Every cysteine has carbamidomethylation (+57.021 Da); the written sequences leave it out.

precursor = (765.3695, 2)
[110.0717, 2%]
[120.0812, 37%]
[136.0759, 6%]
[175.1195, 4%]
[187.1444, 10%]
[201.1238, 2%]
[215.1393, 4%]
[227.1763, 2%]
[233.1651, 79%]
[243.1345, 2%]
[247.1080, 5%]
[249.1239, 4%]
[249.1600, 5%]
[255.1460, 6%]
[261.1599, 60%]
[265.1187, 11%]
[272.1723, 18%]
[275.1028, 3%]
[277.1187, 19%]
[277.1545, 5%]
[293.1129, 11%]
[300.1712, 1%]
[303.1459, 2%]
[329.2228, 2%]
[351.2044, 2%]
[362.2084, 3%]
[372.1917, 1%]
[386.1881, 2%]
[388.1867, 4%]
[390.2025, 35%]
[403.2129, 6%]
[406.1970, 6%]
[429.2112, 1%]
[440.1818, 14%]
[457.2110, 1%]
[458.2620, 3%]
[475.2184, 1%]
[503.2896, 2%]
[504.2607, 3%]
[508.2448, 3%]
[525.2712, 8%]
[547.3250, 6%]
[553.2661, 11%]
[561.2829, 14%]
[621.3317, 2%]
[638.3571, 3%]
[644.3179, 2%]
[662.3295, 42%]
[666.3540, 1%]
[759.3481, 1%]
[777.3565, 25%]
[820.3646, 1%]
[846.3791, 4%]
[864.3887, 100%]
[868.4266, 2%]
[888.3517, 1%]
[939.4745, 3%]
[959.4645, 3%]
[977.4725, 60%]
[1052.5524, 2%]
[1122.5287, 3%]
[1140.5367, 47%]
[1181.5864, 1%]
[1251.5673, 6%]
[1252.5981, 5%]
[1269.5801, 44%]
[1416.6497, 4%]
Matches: {"LFEYLSDTGTMPR": "secure, 99%"}
Formula: C68H104N16O22S | Theoretical neutral mass: 1528.7232 Da | Mass error: +0.8 ppm | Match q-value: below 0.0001 | Source protein: Ferritin (ftnA, A0A6L9JW57) | Position in protein: 57-69 | Precursor neutral mass: 1528.724 Da
Assignments: y8+ 864.3887, a2+ 233.1651, b2+ 261.1599, y9+ 977.4725, y10+ 1140.5367, y11+ 1269.5801, y6+ 662.3295, imm. F 120.0812, b3+ 390.2025, y7+ 777.3565, int. FE 277.1187, y2+ 272.1723, y5+ 561.2829, int. FEY 440.1818, int. EY 293.1129, int. EY-CO 265.1187, b4+ 553.2661, a4+ 525.2712, y3+ 403.2129, y2-NH3+ 255.1460, y11-H2O+ 1251.5673, int. EYL 406.1970, imm. Y 136.0759, int. YL-CO 249.1600, int. YL 277.1545, int. FE-CO 249.1239, y8-H2O+ 846.3791, int. EYL-H2O 388.1867, y12+ 1416.6497, y1+ 175.1195, y9-H2O+ 959.4645, y4+ 504.2607, a3+ 362.2084, y10-H2O+ 1122.5287, a5+ 638.3571, int. EY-H2O 275.1028, int. LS 201.1238, y6-H2O+ 644.3179, y3-NH3+ 386.1881, y7-H2O+ 759.3481, b5+ 666.3540, b3-H2O+ 372.1917
Probably co-isolated: TLEEAQQEIAELAENNQHVK (3+, m/z 765.38): b2+ 215.1393, y7+ 868.4266, y8+ 939.4745, y9+ 1052.5524, y10+ 1181.5864

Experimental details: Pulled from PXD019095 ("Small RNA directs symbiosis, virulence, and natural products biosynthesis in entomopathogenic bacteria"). The specimen is from Photorhabdus laumondii. The protein sample was treated with trypsin for digestion. The instrument was Q Exactive.